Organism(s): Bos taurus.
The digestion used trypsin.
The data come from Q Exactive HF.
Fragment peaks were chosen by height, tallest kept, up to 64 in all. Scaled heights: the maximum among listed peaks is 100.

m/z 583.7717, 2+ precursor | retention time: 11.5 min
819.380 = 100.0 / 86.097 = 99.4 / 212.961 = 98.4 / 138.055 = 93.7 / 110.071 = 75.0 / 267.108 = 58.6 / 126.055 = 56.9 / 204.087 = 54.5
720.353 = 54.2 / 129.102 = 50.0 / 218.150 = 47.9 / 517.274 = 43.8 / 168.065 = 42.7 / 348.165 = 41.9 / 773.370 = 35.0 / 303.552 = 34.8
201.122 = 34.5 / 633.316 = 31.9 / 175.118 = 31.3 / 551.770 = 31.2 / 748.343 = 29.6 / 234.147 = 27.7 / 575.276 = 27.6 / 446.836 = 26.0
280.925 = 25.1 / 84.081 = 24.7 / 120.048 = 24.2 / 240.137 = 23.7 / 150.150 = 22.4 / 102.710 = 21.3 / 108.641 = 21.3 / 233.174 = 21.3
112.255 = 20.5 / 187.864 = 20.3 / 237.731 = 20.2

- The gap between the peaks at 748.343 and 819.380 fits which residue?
  The gap amounts to 71.037; the matching residue is alanine (A) at residue mass 71.037.

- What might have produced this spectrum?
  1. LSM(ox)ADSQAEAK (prob. 0.99)

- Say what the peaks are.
  immonium K-17 = 84.081; immonium L/I = 86.097; y1-18 = 129.102; b2 = 201.122; y2 = 218.150; prec-64(2+) = 551.770; y6 = 633.316; y7 = 748.343; y8 = 819.380

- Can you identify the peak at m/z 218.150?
  m/z 218.150 is y2: the last 2 residues (AK), charge 1+.

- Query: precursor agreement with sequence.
  The computed m/z is 583.7715; the error is therefore +0.3 ppm.

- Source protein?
  Stalled ribosome sensor GCN1 (GCN1, A0A3Q1N191), residues 513 to 523.